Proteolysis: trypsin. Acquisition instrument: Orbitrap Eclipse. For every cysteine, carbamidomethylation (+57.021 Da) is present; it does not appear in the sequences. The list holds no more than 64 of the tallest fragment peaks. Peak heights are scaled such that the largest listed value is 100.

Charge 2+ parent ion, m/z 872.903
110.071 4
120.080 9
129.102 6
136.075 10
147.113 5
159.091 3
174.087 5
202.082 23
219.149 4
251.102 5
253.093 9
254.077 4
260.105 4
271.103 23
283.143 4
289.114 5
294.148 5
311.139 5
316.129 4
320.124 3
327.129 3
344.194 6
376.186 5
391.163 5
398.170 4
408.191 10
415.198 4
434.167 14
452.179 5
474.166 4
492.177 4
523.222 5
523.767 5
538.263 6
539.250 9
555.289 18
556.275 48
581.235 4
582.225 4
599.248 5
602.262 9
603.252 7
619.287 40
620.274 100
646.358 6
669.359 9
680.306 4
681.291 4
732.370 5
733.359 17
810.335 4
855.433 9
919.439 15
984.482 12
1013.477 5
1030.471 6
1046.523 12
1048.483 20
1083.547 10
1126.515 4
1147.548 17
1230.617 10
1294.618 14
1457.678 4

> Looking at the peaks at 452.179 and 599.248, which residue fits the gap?
The residue mass of phenylalanine (F) is 147.068, which matches the gap of 147.069.

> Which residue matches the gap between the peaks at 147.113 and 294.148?
The interval measures 147.035 and matches methionine (M) with oxidation, residue mass 147.035.

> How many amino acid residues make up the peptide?
Its length is 14 residues.

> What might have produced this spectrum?
NSSYFVEWIPNNM(+15.99)K
Confidence in the match: 0.99

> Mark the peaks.
mz,ion
619.287,y5
271.103,b3-H2O
202.082,b2
555.289,y5-CH4SO
434.167,b4-H2O
136.075,immonium Y
408.191,y3
602.262,y5-NH3
539.250,internal YFVE
120.080,immonium F
129.102,y1-H2O
1030.471,y8-NH3
344.194,y3-CH4SO
174.087,a2
289.114,b3
376.186,internal FVE
732.370,y6
452.179,b4
147.113,y1
599.248,b5
391.163,y3-NH3
294.148,y2
810.335,b7-NH3
398.170,internal SYF
415.198,internal VEW
680.306,b6-H2O
1126.515,b9
681.291,b6-NH3
582.225,b5-NH3
581.235,b5-H2O
159.091,immonium W

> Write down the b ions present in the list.
b2, b3, b4, b5 and b9.